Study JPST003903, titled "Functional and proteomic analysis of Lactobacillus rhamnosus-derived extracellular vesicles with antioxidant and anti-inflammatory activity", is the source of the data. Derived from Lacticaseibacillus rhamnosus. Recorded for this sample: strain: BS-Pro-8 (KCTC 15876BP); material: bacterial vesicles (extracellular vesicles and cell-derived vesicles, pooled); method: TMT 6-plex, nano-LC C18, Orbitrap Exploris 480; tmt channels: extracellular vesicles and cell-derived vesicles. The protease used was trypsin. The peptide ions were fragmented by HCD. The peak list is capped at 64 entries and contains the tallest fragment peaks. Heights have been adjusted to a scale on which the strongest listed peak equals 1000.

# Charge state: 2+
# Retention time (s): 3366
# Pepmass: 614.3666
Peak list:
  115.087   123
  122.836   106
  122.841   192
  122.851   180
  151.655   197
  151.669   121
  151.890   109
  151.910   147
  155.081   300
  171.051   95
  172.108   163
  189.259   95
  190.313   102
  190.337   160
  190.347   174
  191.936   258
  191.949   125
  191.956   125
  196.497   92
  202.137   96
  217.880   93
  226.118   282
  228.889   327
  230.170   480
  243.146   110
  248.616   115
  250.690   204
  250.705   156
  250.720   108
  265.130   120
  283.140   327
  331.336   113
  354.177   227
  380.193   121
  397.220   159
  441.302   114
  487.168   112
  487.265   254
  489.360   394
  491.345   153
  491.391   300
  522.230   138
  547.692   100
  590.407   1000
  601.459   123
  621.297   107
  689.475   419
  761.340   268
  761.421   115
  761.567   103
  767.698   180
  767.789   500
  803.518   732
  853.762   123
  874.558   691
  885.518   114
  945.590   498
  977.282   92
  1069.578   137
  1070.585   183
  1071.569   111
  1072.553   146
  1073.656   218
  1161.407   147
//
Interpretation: GPQAANVTK(tmt)L (confidence 0.99)
Formula: C51[13C]4H95N14[15N]O16; Theoretical neutral mass: 1226.7186 Da; Precursor error: +0.1 ppm; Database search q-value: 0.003; Organism: Lacticaseibacillus rhamnosus; Order taken from the database: G1-P2, K9-L10
Fragment matches: 590.41 [y3], 803.52 [y5], 874.56 [y6], 945.59 [y7], 230.17 [cleaved tag], 689.48 [y4], 489.36 [y2], 283.14 [b3], 155.08 [b2], 354.18 [b4], 1073.66 [y8], 522.23 [b6-NH3], 265.13 [b3-H2O], 621.30 [b7-NH3]